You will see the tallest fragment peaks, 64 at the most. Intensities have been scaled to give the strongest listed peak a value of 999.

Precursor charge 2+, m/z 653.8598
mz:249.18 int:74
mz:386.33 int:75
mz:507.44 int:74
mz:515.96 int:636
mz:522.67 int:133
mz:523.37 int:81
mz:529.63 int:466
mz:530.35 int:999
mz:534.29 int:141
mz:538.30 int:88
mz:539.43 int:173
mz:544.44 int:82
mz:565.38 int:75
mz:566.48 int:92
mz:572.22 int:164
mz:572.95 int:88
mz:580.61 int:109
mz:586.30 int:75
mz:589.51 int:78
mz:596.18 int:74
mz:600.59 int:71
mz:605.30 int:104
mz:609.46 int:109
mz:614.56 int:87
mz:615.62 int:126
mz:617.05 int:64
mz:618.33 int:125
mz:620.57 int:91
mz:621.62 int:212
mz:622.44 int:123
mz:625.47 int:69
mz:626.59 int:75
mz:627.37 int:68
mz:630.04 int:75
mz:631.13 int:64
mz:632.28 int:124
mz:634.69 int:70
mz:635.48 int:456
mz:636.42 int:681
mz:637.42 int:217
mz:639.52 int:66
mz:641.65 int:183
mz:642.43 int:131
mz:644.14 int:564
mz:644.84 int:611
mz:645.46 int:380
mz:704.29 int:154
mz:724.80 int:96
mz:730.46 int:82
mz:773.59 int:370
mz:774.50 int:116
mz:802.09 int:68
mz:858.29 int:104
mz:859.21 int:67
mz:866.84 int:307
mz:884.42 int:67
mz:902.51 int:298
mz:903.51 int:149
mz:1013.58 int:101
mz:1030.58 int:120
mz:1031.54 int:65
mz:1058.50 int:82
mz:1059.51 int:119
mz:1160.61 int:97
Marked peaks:
| m/z | ion |
|---|---|
| 565.38 | y5 |
| 636.42 | y6 +A |
| 773.59 | y7 +H |
| 902.51 | y8 +E |
| 1030.58 | y9 +K |
| 515.96 | y9++ |
| 534.29 | b4 |
| 1013.58 | b9 |
| 1160.61 | b10 +F |
| 618.33 | y6-H2O |
| 884.42 | y8-H2O |
| 249.18 | a2 |
| 644.84 | precursor-H2O++ |
| 637.42 | y6 M+1 |
| 774.50 | y7 M+1 |
| 903.51 | y8 M+1 |
| 1031.54 | y9 M+1 |
Candidate sequences:
1. YLKEHATVAFK [very strong, 99%]
Monoisotopic mass: 1305.7081 Da
Precursor mass error: -2.4 ppm
Cleavages seen: 7 of 10
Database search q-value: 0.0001
Observed mass: 1305.705 Da
Order not fixed by the main ion series: Y1-L2, T7-A9

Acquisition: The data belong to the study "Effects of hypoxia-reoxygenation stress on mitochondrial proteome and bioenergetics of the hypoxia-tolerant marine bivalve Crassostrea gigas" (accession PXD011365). The sample analysed here came from Magallana gigas. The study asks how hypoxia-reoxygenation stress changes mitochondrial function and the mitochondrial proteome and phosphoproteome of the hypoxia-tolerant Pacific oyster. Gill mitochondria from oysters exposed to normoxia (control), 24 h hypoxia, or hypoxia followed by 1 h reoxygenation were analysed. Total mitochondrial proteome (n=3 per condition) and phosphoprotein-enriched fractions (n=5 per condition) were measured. Sample details: material: gill mitochondria; extract: phosphoprotein-enriched mitochondrial proteins. Digested with trypsin. Fragment tolerance: 0.5 m/z.